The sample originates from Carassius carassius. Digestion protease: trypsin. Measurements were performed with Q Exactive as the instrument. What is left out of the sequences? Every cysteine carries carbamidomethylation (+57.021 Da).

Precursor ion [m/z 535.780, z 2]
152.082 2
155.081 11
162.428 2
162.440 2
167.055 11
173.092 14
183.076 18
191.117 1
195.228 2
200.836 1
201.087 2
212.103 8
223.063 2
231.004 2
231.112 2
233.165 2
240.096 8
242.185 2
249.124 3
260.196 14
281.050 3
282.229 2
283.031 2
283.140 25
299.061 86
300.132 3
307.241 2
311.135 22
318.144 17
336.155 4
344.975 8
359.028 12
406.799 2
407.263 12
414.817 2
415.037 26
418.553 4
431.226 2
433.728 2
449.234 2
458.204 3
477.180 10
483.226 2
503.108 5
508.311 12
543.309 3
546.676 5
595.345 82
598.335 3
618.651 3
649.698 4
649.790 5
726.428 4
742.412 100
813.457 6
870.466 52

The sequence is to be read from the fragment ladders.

In neutral form, the 2+ precursor at m/z 535.780 has a mass of 1069.545 Da.

y ladder, read from the C-terminal end, beginning with water plus a proton (19.018):
y2 260.196: +241.178 = a gap (could be K + L/I, in either order)
y3 407.263: +147.067 = F
y4 508.311: +101.048 = T
y5 595.345: +87.034 = S
y6 742.412: +147.067 = F
y7 813.457: +71.045 = A
y8 870.466: +57.009 = G
Last y ion to MH+: 200.09 = a gap (could be A + E, in either order)

That gives <gap 200.09>GAFSTF<gap 241.178>; these steps do not settle the rest.

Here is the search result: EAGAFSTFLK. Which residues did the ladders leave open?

EA accounts for the 200.09 gap (calc. 200.080).
LK accounts for the 241.178 gap (calc. 241.179).
Total: 1069.544 Da calculated, 1069.545 Da from the precursor.

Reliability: 0.99
Peak identities: a2 = 173.092; b2-H2O = 183.076; b2 = 201.087; int(TF-H2O) = 231.112; b3-H2O = 240.096; y2-H2O = 242.185; int(TF) = 249.124; y2 = 260.196; b4-H2O = 311.135; int(FST-H2O) = 318.144; int(FST) = 336.155; y3 = 407.263; b5-H2O = 458.204; int(FSTF) = 483.226; y4 = 508.311; y5 = 595.345; y6 = 742.412; y7 = 813.457; y8 = 870.466